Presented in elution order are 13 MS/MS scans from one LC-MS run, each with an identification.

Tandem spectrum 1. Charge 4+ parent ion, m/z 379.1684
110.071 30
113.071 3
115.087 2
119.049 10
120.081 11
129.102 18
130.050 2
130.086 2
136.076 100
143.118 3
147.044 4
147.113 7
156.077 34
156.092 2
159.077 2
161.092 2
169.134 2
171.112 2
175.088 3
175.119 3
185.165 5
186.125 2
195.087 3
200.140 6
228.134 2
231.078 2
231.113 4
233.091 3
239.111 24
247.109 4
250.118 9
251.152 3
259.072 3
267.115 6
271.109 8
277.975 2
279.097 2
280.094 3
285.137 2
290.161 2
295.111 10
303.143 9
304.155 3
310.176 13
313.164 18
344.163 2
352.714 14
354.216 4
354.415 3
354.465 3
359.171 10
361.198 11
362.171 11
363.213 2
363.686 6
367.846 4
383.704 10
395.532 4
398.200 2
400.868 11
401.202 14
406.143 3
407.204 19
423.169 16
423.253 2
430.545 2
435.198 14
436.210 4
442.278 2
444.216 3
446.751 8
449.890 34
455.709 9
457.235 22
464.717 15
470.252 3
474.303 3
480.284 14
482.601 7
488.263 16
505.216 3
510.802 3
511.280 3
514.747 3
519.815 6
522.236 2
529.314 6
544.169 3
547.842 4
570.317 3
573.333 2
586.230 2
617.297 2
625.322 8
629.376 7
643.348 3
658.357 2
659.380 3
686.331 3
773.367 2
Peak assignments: 156.08 (y(1)), 303.14 (y(2)), 488.26 (y(4)), 625.32 (y(5)), 313.16 (y(5)++), 363.69 (y(6)++), 407.20 (y(7)++), 464.72 (y(8)++), 295.11 (b(2)), 423.17 (b(3)), 586.23 (b(4)), 285.14 (y(2)-H2O), 470.25 (y(4)-H2O), 398.20 (y(7)-H2O++), 455.71 (y(8)-H2O++), 231.11 (b(2)-CH4SO), 359.17 (b(3)-CH4SO), 406.14 (b(3)-NH3), 522.24 (b(4)-CH4SO), 267.12 (a(2)), 186.13 (GK internal), 195.09 (HG internal), 279.10 (YD internal), 110.07 (imm. H), 120.08 (imm. F), 136.08 (imm. Y)
Interpretation: M(ox)FQYDSTHGKFH
Confidence: very high, 99%
Close rivals: none in contention

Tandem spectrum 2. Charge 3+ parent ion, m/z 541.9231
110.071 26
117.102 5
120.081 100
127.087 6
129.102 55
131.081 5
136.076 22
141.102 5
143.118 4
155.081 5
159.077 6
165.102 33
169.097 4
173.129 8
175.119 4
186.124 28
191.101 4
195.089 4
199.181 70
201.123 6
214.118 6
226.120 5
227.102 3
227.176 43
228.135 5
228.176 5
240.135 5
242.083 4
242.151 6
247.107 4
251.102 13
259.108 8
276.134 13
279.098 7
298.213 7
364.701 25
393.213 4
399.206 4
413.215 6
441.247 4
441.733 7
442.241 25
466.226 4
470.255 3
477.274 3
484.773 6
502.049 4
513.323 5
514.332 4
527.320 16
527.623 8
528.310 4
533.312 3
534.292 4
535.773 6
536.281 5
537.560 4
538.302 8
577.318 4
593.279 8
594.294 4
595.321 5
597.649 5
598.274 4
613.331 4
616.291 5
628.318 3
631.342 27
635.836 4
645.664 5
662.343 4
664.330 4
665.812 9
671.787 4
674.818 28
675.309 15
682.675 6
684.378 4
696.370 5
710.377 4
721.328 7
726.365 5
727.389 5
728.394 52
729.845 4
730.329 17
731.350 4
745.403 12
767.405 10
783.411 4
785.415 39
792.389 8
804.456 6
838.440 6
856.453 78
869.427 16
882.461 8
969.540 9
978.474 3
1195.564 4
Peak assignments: 413.22 (y(4)), 745.40 (y(7)), 882.46 (y(8)), 441.73 (y(8)++), 535.77 (y(10)++), 593.28 (y(11)++), 276.13 (b(2)), 201.12 (y(2)-H2O), 727.39 (y(7)-H2O), 729.85 (y(13)-H2O++), 730.33 (y(13)-NH3++), 259.11 (b(2)-NH3), 470.26 (HGKF internal), 110.07 (imm. H), 120.08 (imm. F), 136.08 (imm. Y)
Interpretation: FQYDSTHGKFHGTV
Confidence: very high, 99%
Close rivals: none in contention

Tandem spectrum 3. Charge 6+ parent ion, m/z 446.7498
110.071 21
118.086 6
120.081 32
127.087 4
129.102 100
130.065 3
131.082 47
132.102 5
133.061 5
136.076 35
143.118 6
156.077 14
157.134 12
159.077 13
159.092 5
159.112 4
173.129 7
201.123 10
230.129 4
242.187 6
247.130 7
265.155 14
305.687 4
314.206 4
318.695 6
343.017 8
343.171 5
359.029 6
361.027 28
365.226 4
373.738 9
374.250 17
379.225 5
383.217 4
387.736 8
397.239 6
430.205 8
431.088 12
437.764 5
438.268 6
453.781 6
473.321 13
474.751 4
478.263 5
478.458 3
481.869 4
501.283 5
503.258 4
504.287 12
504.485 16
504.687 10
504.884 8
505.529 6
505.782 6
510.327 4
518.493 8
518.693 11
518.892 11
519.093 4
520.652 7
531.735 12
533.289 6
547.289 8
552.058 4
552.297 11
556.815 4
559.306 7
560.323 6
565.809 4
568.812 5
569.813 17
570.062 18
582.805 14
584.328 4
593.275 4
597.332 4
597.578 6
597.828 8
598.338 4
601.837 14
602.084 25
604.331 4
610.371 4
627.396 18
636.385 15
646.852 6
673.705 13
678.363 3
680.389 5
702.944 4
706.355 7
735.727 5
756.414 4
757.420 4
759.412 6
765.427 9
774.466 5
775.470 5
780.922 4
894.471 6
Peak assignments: 374.25 (y(3)), 473.32 (y(4)), 636.39 (y(5)), 318.70 (y(5)++), 765.43 (y(6)), 383.22 (y(6)++), 894.47 (y(7)), 547.29 (y(9)++), 582.81 (y(10)++), 646.85 (y(11)++), 673.71 (y(18)+++), 735.73 (y(19)+++), 759.41 (y(20)+++), 159.08 (b(2)), 503.26 (y(8)-NH3++), 131.08 (a(2)), 136.08 (imm. Y), 159.09 (imm. W)
Interpretation: SALKAWGGKKENLKAAQEEYVKRA
Confidence: very high, 99%
Close rivals: none in contention

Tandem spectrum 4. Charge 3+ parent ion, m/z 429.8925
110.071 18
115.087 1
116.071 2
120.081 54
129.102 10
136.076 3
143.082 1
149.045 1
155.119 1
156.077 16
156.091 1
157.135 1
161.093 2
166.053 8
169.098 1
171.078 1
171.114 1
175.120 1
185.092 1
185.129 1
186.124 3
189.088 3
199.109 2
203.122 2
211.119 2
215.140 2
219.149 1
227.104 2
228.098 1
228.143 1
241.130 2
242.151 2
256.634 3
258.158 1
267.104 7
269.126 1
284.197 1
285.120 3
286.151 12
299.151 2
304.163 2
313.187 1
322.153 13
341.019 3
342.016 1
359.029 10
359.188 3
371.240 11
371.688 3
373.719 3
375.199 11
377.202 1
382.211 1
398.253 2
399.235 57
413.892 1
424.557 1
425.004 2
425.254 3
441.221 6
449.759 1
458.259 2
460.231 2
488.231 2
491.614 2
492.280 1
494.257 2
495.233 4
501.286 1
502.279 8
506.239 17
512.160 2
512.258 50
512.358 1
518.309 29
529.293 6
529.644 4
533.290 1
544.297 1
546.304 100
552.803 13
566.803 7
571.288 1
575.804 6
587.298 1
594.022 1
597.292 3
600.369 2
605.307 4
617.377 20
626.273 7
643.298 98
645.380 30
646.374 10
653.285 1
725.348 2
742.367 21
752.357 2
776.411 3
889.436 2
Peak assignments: 156.08 (y(1)), 285.12 (y(2)), 441.22 (y(3)), 512.26 (y(4)), 256.63 (y(4)++), 643.30 (y(5)), 322.15 (y(5)++), 742.37 (y(6)), 371.69 (y(6)++), 889.44 (y(7)), 286.15 (b(2)), 399.24 (b(3)), 546.30 (b(4)), 776.41 (b(6)), 502.28 (b(8)++), 566.80 (b(9)++), 495.23 (y(4)-NH3), 626.27 (y(5)-NH3), 269.13 (b(2)-NH3), 382.21 (b(3)-NH3), 258.16 (a(2)), 371.24 (a(3)), 518.31 (a(4)), 228.14 (AR internal), 359.19 (MAR internal), 488.23 (MARE internal), 110.07 (imm. H), 120.08 (imm. F)
Interpretation: RELFVMAREH
Confidence: very high, 99%
Close rivals: none in contention

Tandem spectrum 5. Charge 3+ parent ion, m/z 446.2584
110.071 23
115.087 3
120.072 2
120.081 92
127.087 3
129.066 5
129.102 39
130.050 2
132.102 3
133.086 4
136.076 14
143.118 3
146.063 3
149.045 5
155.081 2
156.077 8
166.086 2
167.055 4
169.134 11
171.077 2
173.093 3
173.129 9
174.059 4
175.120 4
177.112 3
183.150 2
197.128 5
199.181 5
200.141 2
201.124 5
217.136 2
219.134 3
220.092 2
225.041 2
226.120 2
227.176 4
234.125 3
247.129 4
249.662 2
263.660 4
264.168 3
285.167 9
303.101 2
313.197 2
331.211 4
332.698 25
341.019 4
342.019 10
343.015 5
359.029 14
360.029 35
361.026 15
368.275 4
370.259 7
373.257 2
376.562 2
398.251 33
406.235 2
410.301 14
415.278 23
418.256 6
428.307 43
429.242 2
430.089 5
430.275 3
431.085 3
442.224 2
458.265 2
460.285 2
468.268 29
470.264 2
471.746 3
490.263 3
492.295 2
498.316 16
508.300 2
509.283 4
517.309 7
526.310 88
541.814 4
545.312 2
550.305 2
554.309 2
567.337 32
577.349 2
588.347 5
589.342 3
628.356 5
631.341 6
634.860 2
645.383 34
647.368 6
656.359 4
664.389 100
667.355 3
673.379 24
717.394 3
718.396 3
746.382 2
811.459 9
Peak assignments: 156.08 (y(1)), 468.27 (y(4)), 567.34 (y(5)), 664.39 (y(6)), 332.70 (y(6)++), 811.46 (y(7)), 406.24 (y(7)++), 470.26 (y(8)++), 285.17 (b(3)), 398.25 (b(4)), 526.31 (b(5)), 263.66 (b(5)++), 673.38 (b(6)), 541.81 (b(10)++), 550.31 (y(5)-NH3), 647.37 (y(6)-NH3), 508.30 (b(5)-H2O), 509.28 (b(5)-NH3), 370.26 (a(4)), 498.32 (a(5)), 645.38 (a(6)), 129.07 (AG internal), 169.13 (PV-CO internal), 197.13 (PV internal), 313.20 (VGR internal), 110.07 (imm. H), 120.08 (imm. F)
Interpretation: RAGLQFPVGRVH
Confidence: very high, 99%
Close rivals: none in contention

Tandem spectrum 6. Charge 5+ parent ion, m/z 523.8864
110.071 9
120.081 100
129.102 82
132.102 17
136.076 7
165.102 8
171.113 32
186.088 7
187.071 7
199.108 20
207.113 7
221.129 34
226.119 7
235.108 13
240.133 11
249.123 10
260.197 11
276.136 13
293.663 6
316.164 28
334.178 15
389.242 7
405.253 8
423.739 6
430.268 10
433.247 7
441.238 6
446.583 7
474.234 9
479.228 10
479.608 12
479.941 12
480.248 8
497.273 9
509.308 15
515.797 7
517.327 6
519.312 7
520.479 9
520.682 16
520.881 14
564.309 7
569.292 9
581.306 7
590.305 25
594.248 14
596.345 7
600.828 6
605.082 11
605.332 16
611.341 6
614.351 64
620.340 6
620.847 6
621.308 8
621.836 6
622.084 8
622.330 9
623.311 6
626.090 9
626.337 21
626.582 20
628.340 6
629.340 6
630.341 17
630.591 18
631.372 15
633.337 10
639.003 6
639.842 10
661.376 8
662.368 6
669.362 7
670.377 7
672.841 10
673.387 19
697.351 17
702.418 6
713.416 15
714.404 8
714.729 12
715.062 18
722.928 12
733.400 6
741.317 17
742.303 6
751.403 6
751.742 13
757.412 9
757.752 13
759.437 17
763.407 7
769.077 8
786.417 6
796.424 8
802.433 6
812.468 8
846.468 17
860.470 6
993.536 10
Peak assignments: 132.10 (y(1)), 260.20 (y(2)), 389.24 (y(3)), 517.33 (y(4)), 631.37 (y(5)), 702.42 (y(6)), 759.44 (y(7)), 846.47 (y(8)), 423.74 (y(8)++), 993.54 (y(9)), 497.27 (y(9)++), 590.31 (y(11)++), 639.84 (y(12)++), 796.42 (y(15)++), 860.47 (y(16)++), 714.73 (y(19)+++), 757.41 (y(20)+++), 199.11 (b(2)), 474.23 (b(4)), 621.31 (b(5)), 605.33 (b(10)++), 669.36 (b(11)++), 446.58 (b(11)+++), 479.61 (b(12)+++), 614.35 (y(5)-NH3), 581.31 (y(11)-H2O++), 171.11 (a(2)), 520.48 (prec-NH3^5), 120.08 (imm. F), 479.94 (b(12)+++ isotope), 520.68 (prec-NH3^5 isotope), 520.88 (prec-NH3^5 2nd isotope), 715.06 (y(19)+++ isotope), 757.75 (y(20)+++ isotope)
Interpretation: PTFQFFKKGQKVGEFSGANKEKL
Confidence: very high, 99%
Close rivals: none in contention

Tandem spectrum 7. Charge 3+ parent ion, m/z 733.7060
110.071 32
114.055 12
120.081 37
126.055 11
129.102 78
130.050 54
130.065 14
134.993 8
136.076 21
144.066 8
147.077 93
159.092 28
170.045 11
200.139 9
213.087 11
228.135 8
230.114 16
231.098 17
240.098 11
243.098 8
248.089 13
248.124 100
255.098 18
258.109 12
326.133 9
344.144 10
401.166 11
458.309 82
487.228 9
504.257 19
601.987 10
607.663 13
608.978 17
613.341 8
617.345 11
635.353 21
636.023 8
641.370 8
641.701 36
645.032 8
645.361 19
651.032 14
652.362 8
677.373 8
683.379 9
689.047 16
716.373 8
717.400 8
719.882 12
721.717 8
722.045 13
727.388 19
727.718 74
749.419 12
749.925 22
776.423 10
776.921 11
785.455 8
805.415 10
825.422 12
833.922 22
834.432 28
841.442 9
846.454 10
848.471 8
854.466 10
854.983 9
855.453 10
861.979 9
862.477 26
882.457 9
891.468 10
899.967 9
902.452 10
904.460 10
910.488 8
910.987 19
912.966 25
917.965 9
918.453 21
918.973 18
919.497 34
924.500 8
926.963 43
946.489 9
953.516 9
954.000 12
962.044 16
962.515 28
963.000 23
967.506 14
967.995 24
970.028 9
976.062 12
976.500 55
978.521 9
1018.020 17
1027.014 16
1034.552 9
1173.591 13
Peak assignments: 147.08 (y(1)), 248.12 (y(2)), 727.39 (y(13)++), 899.97 (y(16)++), 144.07 (b(1)), 401.17 (b(3)), 902.45 (b(7)), 1173.59 (b(10)), 805.42 (b(14)++), 833.92 (b(15)++), 926.96 (b(16)++), 976.50 (b(17)++), 1027.01 (b(18)++), 130.05 (y(1)-NH3), 230.11 (y(2)-H2O), 231.10 (y(2)-NH3), 891.47 (y(16)-NH3++), 255.10 (b(2)-H2O), 917.97 (b(16)-H2O++), 918.45 (b(16)-NH3++), 968.00 (b(17)-NH3++), 1018.02 (b(18)-H2O++), 110.07 (imm. H), 159.09 (imm. W)
Interpretation: (ac)-TEQMTLRGTLKGHNGWVTQ
Confidence: very high, 99%
Close rivals: none in contention

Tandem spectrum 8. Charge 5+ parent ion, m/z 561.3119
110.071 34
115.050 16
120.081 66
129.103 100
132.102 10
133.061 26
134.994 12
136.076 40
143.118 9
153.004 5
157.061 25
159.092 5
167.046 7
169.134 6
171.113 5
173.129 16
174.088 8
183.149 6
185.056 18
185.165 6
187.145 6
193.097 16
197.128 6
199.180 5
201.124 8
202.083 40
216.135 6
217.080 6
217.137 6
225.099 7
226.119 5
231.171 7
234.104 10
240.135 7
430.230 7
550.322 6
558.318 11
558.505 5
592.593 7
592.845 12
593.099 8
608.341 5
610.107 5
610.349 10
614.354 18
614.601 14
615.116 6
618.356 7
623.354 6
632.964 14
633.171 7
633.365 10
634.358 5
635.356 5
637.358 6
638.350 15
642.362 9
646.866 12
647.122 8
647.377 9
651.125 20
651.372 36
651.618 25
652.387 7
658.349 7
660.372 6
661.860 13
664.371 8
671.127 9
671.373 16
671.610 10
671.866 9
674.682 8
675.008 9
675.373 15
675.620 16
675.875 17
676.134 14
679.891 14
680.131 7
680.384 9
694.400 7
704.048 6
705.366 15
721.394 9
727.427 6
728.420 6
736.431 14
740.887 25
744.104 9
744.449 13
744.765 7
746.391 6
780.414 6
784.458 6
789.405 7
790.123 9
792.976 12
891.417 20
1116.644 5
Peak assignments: 133.06 (y(1)), 234.10 (y(2)), 430.23 (y(4)), 558.32 (y(5)), 721.39 (y(6)), 1116.64 (y(10)), 679.89 (y(12)++), 736.43 (y(13)++), 792.98 (y(14)++), 652.39 (y(17)+++), 744.10 (y(19)+++), 202.08 (b(2)), 115.05 (y(1)-H2O), 217.08 (y(2)-NH3), 614.35 (y(11)-NH3++), 671.37 (y(12)-NH3++), 727.43 (y(13)-H2O++), 784.46 (y(14)-NH3++), 185.06 (b(2)-NH3), 174.09 (a(2)), 110.07 (imm. H), 120.08 (imm. F), 136.08 (imm. Y)
Interpretation: SNFSHFQIEKLLNKPGLKYKPVTN
Confidence: very high, 99%
Close rivals: none in contention

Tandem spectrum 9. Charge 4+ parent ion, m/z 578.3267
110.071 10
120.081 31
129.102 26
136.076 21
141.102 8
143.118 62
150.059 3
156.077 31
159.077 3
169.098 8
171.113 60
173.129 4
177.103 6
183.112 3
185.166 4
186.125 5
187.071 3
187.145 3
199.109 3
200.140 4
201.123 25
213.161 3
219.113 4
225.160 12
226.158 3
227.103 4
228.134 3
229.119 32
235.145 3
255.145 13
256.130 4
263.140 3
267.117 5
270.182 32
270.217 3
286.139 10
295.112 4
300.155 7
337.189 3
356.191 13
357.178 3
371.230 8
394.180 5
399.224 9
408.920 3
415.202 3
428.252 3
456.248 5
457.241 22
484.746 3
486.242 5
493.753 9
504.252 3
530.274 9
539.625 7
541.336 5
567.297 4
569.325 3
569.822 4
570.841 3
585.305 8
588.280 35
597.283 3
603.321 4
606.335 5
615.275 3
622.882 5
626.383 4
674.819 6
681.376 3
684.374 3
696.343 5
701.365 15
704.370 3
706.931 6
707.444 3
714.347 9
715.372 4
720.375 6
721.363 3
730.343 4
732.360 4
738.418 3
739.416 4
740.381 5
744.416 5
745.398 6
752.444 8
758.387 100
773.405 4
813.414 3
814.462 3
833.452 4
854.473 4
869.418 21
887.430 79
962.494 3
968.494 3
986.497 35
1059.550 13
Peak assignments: 150.06 (y(1)), 606.34 (y(6)), 720.38 (y(7)), 833.45 (y(8)), 962.49 (y(9)), 1059.55 (y(10)), 530.27 (y(10)++), 738.42 (y(23)+++), 169.10 (b(2)), 256.13 (b(3)), 357.18 (b(4)), 684.37 (b(8)), 854.47 (b(10)), 456.25 (b(11)++), 569.82 (b(13)++), 626.38 (b(14)++), 739.42 (b(16)++), 141.10 (a(2)), 228.13 (a(3))
Interpretation: PASTGAAKAVGKVIPELNGKLTGM
Confidence: high, 90%
Close rivals: none in contention
Likely interfering peptide: GIVEGLMTTVH [z=2] - 156.08 (y(1)), 171.11 (b(2)), 255.15 (y(2)), 270.18 (b(3)), 356.19 (y(3)), 399.22 (b(4)), 457.24 (y(4)), 588.28 (y(5)), 701.37 (y(6)), 758.39 (y(7)), 887.43 (y(8)), 986.50 (y(9))

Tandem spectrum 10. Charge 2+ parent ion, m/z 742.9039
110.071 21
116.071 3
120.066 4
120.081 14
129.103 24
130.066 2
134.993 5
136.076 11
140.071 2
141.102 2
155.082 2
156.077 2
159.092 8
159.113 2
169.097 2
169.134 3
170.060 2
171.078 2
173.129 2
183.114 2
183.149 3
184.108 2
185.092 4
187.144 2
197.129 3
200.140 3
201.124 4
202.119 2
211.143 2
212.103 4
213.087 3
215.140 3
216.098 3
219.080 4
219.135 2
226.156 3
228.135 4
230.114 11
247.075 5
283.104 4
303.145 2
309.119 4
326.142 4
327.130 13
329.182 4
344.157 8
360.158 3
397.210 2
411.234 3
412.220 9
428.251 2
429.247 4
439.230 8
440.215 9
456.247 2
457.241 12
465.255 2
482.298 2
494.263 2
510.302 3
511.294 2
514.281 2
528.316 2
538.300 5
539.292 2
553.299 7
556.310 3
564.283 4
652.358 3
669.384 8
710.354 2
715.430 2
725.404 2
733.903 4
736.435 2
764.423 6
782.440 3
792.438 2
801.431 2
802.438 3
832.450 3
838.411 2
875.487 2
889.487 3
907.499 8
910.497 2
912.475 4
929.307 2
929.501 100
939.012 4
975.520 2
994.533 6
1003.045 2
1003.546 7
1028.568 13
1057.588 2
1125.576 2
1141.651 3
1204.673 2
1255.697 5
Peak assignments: 303.15 (y(2)), 669.38 (y(5)), 832.45 (y(6)), 929.50 (y(7)), 465.26 (y(7)++), 1028.57 (y(8)), 1141.65 (y(9)), 1255.70 (y(10)), 230.11 (b(2)), 344.16 (b(3)), 457.24 (b(4)), 556.31 (b(5)), 652.36 (y(5)-NH3), 912.48 (y(7)-NH3), 212.10 (b(2)-H2O), 213.09 (b(2)-NH3), 327.13 (b(3)-NH3), 439.23 (b(4)-H2O), 440.22 (b(4)-NH3), 538.30 (b(5)-H2O), 202.12 (a(2)), 429.25 (a(4)), 528.32 (a(5)), 733.90 (prec-H2O++), 169.13 (VP-CO internal), 197.13 (VP internal), 200.14 (NL-CO internal), 216.10 (TN internal), 228.14 (NL internal), 329.18 (TNL internal), 428.25 (TNLV internal), 514.28 (PYPR internal), 764.42 (PYPRIH internal), 110.07 (imm. H), 120.08 (imm. F), 136.08 (imm. Y)
Interpretation: QTNLVPYPRIHF
Confidence: very high, 99%
Close rivals: none in contention

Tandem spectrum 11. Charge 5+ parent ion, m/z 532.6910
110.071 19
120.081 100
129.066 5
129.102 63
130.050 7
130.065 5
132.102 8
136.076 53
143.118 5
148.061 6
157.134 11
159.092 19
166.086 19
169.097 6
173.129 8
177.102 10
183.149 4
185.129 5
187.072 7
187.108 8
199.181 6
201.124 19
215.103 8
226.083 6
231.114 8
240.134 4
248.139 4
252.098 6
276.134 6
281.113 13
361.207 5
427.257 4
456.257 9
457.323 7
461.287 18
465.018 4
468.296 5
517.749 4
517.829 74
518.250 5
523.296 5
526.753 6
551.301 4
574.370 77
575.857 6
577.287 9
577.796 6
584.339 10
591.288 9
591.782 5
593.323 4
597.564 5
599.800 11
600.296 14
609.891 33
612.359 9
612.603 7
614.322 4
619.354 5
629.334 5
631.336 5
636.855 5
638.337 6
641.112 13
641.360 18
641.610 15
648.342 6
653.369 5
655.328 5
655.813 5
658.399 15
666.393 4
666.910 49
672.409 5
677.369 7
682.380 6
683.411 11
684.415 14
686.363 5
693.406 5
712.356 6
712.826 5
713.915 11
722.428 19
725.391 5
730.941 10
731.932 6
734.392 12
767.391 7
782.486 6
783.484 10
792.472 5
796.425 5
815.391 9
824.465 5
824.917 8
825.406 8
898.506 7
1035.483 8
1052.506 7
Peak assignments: 666.39 (y(5)), 461.29 (y(7)++), 517.83 (y(8)++), 574.37 (y(9)++), 609.89 (y(10)++), 666.91 (y(11)++), 730.94 (y(12)++), 276.13 (b(2)), 1052.51 (b(9)), 526.75 (b(9)++), 600.30 (b(10)++), 658.40 (y(11)-NH3++), 722.43 (y(12)-NH3++), 824.47 (y(14)-NH3++), 629.33 (b(5)-NH3), 815.39 (b(7)-NH3), 1035.48 (b(9)-NH3), 517.75 (b(9)-H2O++), 518.25 (b(9)-NH3++), 591.29 (b(10)-H2O++), 591.78 (b(10)-NH3++), 655.81 (b(11)-NH3++), 712.83 (b(12)-NH3++), 248.14 (a(2)), 157.13 (AL-CO internal), 185.13 (AL internal), 187.07 (GE internal), 120.08 (imm. F), 136.08 (imm. Y)
Interpretation: QFEKLGEYGFQNALIVRYTRKV
Confidence: high, 90%
Close rivals: none in contention

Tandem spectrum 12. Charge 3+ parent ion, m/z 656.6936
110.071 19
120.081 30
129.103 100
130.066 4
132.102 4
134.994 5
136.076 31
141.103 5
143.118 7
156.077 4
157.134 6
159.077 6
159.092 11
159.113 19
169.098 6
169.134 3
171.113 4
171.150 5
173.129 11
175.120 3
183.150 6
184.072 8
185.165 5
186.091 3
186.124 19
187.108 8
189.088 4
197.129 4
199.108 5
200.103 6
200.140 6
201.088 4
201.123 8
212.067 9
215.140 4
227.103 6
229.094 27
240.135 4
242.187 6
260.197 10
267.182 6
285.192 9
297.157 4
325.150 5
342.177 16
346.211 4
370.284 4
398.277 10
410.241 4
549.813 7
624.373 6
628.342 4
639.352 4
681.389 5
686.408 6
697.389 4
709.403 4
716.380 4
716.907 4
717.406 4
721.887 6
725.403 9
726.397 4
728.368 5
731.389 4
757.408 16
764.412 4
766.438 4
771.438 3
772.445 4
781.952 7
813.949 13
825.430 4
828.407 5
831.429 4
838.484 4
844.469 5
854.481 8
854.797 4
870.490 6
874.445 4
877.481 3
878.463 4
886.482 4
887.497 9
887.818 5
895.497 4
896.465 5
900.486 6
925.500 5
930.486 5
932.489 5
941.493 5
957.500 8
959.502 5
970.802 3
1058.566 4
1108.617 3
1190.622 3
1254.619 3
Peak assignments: 132.10 (y(1)), 260.20 (y(2)), 686.41 (y(6)), 721.89 (y(13)++), 757.41 (y(14)++), 813.95 (y(15)++), 870.49 (y(16)++), 229.09 (b(2)), 342.18 (b(3)), 242.19 (y(2)-H2O), 725.40 (y(14)-CH4SO++), 781.95 (y(15)-CH4SO++), 212.07 (b(2)-NH3), 325.15 (b(3)-NH3)
Interpretation: NNLLAGLRGEPM(ox)PSELKL
Confidence: high, 90%
Close rivals: none in contention

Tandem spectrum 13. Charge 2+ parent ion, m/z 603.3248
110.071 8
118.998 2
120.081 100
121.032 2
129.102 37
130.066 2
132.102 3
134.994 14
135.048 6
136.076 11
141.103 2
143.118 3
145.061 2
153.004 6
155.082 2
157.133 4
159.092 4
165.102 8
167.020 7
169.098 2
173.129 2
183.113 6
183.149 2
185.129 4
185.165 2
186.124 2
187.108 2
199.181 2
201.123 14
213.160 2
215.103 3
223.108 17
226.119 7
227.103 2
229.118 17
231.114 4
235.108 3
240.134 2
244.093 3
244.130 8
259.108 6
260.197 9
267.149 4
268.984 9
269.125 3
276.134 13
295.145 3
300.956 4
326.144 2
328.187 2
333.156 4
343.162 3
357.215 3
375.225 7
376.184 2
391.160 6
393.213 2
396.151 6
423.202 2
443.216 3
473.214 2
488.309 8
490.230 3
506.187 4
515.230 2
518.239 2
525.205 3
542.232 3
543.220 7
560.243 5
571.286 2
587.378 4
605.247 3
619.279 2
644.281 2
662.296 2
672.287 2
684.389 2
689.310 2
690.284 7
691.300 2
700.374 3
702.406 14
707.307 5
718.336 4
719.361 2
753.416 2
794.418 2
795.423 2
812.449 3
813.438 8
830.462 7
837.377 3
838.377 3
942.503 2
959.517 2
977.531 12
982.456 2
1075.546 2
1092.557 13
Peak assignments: 132.10 (y(1)), 260.20 (y(2)), 375.23 (y(3)), 488.31 (y(4)), 587.38 (y(5)), 702.41 (y(6)), 830.46 (y(7)), 977.53 (y(8)), 1092.56 (y(9)), 229.12 (b(2)), 376.18 (b(3)), 619.28 (b(5)), 718.34 (b(6)), 357.22 (y(3)-H2O), 684.39 (y(6)-H2O), 812.45 (y(7)-H2O), 813.44 (y(7)-NH3), 959.52 (y(8)-H2O), 1075.55 (y(9)-NH3), 201.12 (a(2)), 185.17 (VL-CO internal), 187.11 (DV-CO internal), 213.16 (VL internal), 215.10 (DV internal), 244.09 (QD internal), 244.13 (DK internal), 276.13 (FQ internal), 328.19 (DVL internal), 343.16 (QDV internal), 391.16 (DFQ internal), 443.22 (DVLD internal), 490.23 (FQDV internal), 506.19 (DFQD internal), 120.08 (imm. F)
Interpretation: LDFQDVLDKL
Confidence: very high, 99%
Close rivals: none in contention

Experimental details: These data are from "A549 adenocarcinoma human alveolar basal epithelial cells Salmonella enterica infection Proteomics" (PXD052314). Species listed for the study: Escherichia coli and Homo sapiens. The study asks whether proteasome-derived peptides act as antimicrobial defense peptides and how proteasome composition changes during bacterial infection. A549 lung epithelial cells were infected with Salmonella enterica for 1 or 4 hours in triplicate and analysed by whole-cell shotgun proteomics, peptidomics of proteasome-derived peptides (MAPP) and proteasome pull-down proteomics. Was there a digestion step? No, the peptides were measured without protease treatment. The instrument was Orbitrap Exploris 480, and the fragmentation method was HCD.